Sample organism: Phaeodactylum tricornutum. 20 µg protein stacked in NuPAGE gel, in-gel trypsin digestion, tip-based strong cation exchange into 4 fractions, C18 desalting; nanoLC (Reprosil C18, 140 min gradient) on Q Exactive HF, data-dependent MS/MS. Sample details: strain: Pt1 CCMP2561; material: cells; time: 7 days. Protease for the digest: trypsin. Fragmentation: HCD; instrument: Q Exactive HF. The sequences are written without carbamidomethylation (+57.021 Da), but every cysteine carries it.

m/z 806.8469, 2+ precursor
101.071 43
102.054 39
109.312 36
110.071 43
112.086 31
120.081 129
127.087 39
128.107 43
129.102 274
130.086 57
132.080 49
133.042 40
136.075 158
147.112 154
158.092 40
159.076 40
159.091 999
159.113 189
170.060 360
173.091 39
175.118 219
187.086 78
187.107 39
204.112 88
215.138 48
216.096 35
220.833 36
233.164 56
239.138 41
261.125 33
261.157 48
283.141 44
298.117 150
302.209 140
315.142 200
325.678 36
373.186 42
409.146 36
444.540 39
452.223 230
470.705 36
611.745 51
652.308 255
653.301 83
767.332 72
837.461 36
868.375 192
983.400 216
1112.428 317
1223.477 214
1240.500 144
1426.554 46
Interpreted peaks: {"101.07": "Imm-Q", "102.05": "Imm-E", "112.09": "Imm-R-NH3", "136.08": "Imm-Y", "158.09": "y1-NH3", "159.09": "Imm-W", "159.11": "a2", "175.12": "y1", "187.11": "b2", "315.14": "internal WQ", "373.19": "b3", "452.22": "y4", "611.75": "y11-H2O^2", "652.31": "y6", "767.33": "y7", "868.38": "y8", "983.40": "y9", "1223.48": "y11-NH3", "1240.50": "y11"}
Proposed peptide: SVWQEDTDAEGGYR
Confidence in the match: firm
Mods: none | Molecular formula: C68H97N19O27 | Share of listed intensity explained: 55% | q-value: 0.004 | From protein: DUF1995 domain-containing protein (PTTT1_LOCUS47122, A0A8J9SE45) | Location: 300-313 | Protein's organism: Phaeodactylum tricornutum | Observed mass: 1611.679 Da | Order not fixed by the main ion series: S1-V2, Q4-E5, A9-E10, G11-Y13